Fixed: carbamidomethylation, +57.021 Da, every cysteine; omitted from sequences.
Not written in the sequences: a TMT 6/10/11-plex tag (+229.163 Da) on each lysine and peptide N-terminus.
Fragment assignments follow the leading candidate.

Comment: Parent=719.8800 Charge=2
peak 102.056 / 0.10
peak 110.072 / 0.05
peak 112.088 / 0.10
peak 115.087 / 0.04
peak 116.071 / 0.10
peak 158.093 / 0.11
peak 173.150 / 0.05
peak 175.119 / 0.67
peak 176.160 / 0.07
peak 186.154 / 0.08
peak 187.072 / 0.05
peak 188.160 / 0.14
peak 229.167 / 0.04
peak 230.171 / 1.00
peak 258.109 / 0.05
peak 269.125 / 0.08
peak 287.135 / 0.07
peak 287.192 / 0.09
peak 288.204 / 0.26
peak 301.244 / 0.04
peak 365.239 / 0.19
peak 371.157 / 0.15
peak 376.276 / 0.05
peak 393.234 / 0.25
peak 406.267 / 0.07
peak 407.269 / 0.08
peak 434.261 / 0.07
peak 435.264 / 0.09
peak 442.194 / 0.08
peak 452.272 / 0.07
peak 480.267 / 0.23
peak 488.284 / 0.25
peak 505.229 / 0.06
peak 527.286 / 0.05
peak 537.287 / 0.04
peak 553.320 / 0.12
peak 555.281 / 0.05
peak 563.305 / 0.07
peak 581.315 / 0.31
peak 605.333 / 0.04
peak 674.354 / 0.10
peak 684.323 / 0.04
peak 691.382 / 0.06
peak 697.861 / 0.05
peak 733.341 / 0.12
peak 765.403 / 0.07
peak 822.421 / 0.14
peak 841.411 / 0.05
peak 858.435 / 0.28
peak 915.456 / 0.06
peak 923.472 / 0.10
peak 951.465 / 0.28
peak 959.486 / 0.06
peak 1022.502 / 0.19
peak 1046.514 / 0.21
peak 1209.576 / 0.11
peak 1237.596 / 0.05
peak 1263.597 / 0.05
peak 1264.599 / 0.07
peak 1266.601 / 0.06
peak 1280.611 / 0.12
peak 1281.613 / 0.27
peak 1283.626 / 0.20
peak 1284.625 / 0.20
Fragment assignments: y1 +R 175.12, y4 +ALE 488.28, y6 +GE 674.35, y8 +PS 858.44, y9 +T 959.49, y10 +S 1046.51, b1 +Y 393.23, b2 +S 480.27, b3 +T 581.32, b5 +PS 765.40, b6 +G 822.42, b7 +E 951.47, b8 +A 1022.50, y1-17 158.09, y2-17 287.14, y8-17 841.41, b3-18 563.31, a1 365.24, a2 452.27, a3 553.32, a7 923.47, int(GE) 187.07, int(GEA) 258.11, int(PSGE) 371.16, int(PSGEA) 442.19, int(PSGEAL) 555.28, E immonium 102.06, R-17 immonium 112.09, intact tag 230.17
Best match: YSTPSGEALER, probability 0.90
Modifications: only the fixed ones | Chemical formula: C59[13C]4H100N15[15N]O22 | Precursor mass error: +10.5 ppm | Intensity explained: 64% | Bond coverage: 8 of 10 | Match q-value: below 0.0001 | Measured neutral mass: 1437.745 Da | Stretches of unproven order: P4-S5, L9-E10

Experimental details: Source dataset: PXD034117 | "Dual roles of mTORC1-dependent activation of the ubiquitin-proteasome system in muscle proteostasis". Sample origin: Mus musculus. The sample: material: skeletal muscle. Digested with trypsin. Acquired on Q Exactive HF.